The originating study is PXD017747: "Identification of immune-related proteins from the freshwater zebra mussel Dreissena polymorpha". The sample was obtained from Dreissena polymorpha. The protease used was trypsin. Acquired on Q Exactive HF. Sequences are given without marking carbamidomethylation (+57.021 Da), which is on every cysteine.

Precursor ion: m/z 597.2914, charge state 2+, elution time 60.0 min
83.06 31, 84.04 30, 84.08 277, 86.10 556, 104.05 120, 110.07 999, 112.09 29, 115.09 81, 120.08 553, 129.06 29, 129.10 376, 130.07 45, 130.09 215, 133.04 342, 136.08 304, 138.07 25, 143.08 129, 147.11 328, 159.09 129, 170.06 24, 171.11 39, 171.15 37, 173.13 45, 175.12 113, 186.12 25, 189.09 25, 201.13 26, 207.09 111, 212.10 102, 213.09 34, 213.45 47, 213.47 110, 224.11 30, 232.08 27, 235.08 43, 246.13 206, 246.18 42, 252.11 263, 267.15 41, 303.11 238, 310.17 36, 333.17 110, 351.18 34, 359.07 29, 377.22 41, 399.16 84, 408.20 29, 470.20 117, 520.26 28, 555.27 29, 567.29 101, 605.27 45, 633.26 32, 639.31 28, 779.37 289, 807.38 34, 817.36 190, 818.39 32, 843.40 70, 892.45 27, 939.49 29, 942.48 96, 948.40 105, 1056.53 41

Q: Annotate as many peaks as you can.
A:
* 110.07 = immonium H
* 120.08 = immonium F
* 129.10 = y1-H2O
* 147.11 = y1
* 84.08 = immonium K-NH3
* 252.11 = b2
* 130.09 = y1-NH3
* 817.36 = b7
* 104.05 = immonium M
* 333.17 = b3-H2O
* 948.40 = b8
* 942.48 = y8
* 843.40 = y7
* 235.08 = b2-NH3
* 246.18 = y2
* 377.22 = y3
* 1056.53 = y9
* 351.18 = b3
* 224.11 = a2
* 555.27 = b5
* 408.20 = b4
* 520.26 = y9-NH3 2+
* 639.31 = y5

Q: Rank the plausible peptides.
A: HNVGFFDMVK
Assignment confidence: near certain

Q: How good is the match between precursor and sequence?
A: The deviation from the calculated m/z of 597.2922 is -1.4 ppm.

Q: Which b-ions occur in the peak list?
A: b2, b3, b4, b5, b7 and b8.

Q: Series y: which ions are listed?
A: y1, y2, y3, y5, y7, y8 and y9.